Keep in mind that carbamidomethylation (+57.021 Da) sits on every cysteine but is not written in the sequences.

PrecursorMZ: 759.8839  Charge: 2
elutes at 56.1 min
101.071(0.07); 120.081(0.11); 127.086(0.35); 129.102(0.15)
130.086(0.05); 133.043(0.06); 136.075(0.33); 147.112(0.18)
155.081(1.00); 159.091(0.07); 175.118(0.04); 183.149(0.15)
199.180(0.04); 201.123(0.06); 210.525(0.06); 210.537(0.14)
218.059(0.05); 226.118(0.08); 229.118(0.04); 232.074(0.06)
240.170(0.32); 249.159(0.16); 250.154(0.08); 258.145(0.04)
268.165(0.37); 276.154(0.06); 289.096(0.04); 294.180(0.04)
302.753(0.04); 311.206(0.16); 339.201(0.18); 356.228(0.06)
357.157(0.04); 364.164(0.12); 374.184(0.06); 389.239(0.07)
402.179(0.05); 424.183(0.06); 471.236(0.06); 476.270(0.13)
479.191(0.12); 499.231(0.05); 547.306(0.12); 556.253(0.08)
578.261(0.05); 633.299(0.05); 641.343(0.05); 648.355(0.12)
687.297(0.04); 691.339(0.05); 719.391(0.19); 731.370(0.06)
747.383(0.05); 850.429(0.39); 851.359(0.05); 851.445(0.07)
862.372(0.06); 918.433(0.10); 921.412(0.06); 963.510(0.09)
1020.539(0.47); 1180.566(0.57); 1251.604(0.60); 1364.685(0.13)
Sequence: GPIACGIMATASLEK
Chance of being right: 99%
PTMs: only the fixed ones
Monoisotopic mass: 1517.7582 Da
Mass error: -3.2 ppm
Cleavages seen: 14 of 14
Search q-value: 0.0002
Protein match: cathepsin X (LOC116298646, A0A6P8I3A7)
Precursor neutral mass: 1517.753 Da
Fragment matches: 127.086 -> a2, 129.102 -> y1-H2O, 130.086 -> y1-NH3, 133.043 -> immonium C(cam), 147.112 -> y1, 155.081 -> b2, 201.123 -> int. SL, 218.059 -> int. CG, 232.074 -> int. AC, 240.170 -> a3, 250.154 -> b3-H2O, 258.145 -> y2-H2O, 268.165 -> b3, 276.154 -> y2, 289.096 -> int. ACG, 311.206 -> a4, 339.201 -> b4, 389.239 -> y3, 402.179 -> int. IACG, 471.236 -> a5, 476.270 -> y4, 499.231 -> b5, 547.306 -> y5, 556.253 -> b6, 648.355 -> y6, 719.391 -> y7, 731.370 -> y14^2, 850.429 -> y8, 963.510 -> y9, 1020.539 -> y10, 1180.566 -> y11, 1251.604 -> y12, 1364.685 -> y13

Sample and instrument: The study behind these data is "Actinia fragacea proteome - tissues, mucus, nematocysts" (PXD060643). This sample is of Actinia fragacea origin. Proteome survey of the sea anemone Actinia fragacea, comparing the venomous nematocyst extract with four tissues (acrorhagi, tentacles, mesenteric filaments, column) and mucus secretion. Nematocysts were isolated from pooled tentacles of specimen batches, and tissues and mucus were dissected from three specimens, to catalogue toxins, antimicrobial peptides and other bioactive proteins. Recorded for this sample: material: nematocysts; extract: SDT buffer protein extract, trypsin digest. The peptides result from digestion with trypsin. Run on Q Exactive HF.